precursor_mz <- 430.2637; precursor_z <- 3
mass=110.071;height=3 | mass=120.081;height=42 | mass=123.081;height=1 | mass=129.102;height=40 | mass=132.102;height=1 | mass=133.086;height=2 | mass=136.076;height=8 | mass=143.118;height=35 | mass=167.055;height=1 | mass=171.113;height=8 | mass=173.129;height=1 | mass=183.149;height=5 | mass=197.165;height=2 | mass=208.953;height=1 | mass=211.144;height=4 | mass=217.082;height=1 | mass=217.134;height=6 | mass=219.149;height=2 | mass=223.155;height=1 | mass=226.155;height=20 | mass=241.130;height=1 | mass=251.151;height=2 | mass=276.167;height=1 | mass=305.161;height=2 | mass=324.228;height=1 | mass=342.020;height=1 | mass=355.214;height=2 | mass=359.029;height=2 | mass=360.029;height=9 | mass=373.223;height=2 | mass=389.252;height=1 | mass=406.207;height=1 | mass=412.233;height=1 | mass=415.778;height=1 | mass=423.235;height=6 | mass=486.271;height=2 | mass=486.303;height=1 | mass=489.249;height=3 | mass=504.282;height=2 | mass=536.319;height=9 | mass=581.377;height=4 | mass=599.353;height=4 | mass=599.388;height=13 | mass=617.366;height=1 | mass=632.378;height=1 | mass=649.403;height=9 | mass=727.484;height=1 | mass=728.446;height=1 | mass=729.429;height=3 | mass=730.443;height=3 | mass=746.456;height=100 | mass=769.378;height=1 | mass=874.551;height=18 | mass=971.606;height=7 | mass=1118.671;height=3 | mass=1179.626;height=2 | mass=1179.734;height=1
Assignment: AVFPKPLITRF
Confidence: very high
Mods: none | Calculated mass: 1287.7703 Da | Share of listed intensity explained: 69% | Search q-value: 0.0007 | From protein: Neuropilin-1 (NRP1, O14786) | Location: 393-403 | Species: Homo sapiens
Marked peaks:
mass=110.071;height=3 ? | mass=120.081;height=42 immonium F | mass=123.081;height=1 ? | mass=129.102;height=40 ? | mass=132.102;height=1 ? | mass=133.086;height=2 ? | mass=136.076;height=8 ? | mass=143.118;height=35 a2 | mass=167.055;height=1 ? | mass=171.113;height=8 b2 | mass=173.129;height=1 ? | mass=183.149;height=5 int. PL-CO | mass=197.165;height=2 ? | mass=208.953;height=1 ? | mass=211.144;height=4 int. PL | mass=217.082;height=1 ? | mass=217.134;height=6 ? | mass=219.149;height=2 ? | mass=223.155;height=1 ? | mass=226.155;height=20 int. PK | mass=241.130;height=1 ? | mass=251.151;height=2 ? | mass=276.167;height=1 ? | mass=305.161;height=2 y2-NH3 | mass=324.228;height=1 int. PLI | mass=342.020;height=1 ? | mass=355.214;height=2 ? | mass=359.029;height=2 ? | mass=360.029;height=9 ? | mass=373.223;height=2 int. FPK | mass=389.252;height=1 ? | mass=406.207;height=1 y3-NH3 | mass=412.233;height=1 ? | mass=415.778;height=1 ? | mass=423.235;height=6 y3 | mass=486.271;height=2 ? | mass=486.303;height=1 y8^2 | mass=489.249;height=3 ? | mass=504.282;height=2 ? | mass=536.319;height=9 y4 | mass=581.377;height=4 int. PLITR | mass=599.353;height=4 ? | mass=599.388;height=13 ? | mass=617.366;height=1 ? | mass=632.378;height=1 y5-NH3 | mass=649.403;height=9 y5 | mass=727.484;height=1 ? | mass=728.446;height=1 y6-H2O | mass=729.429;height=3 y6-NH3 | mass=730.443;height=3 ? | mass=746.456;height=100 y6 | mass=769.378;height=1 ? | mass=874.551;height=18 y7 | mass=971.606;height=7 y8 | mass=1118.671;height=3 y9 | mass=1179.626;height=2 ? | mass=1179.734;height=1 ?

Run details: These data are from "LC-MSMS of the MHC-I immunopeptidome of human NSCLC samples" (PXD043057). Sample origin: Homo sapiens. Enzyme field: none; sample not digested. MS/MS acquired on orbitrap.